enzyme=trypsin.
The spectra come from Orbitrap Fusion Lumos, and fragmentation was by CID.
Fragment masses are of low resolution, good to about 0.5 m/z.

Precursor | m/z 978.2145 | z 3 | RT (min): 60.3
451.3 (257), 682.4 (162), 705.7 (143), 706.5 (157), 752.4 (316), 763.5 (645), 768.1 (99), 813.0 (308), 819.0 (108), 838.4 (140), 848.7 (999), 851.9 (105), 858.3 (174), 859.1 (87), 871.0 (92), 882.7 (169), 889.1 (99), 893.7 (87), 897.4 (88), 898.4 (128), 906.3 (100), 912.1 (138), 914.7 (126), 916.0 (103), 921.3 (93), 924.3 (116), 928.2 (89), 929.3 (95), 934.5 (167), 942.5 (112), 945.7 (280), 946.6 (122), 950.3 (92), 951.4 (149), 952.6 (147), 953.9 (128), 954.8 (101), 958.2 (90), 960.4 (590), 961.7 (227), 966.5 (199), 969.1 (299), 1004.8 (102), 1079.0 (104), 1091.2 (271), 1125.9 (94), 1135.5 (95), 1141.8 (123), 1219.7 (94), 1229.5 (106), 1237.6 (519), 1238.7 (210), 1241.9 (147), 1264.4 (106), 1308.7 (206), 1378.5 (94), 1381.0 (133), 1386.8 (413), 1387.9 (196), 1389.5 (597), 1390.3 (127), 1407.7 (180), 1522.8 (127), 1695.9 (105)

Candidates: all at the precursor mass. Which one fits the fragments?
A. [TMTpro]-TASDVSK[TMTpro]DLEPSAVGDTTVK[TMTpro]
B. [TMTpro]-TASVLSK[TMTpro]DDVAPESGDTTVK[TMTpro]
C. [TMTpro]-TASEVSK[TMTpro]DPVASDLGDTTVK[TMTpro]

[TMTpro]-TASVLSK[TMTpro]DDVAPESGDTTVK[TMTpro], candidate B.

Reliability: 99%
Matched peaks:
mz,ion
451.3,y1
752.4,y4
763.5,b9^2
813.0,b10^2
848.7,b11^2
961.7,b13^2
1079.0,y15^2
1091.2,b16^2
1135.5,y16^2
1141.8,b17^2
1219.7,y18-H2O^2 or y9-H2O
1237.6,y9
1238.7,y9 M+1
1241.9,b19^2
1264.4,y19^2
1308.7,y10
1407.7,y11
1522.8,y12
1695.9,b11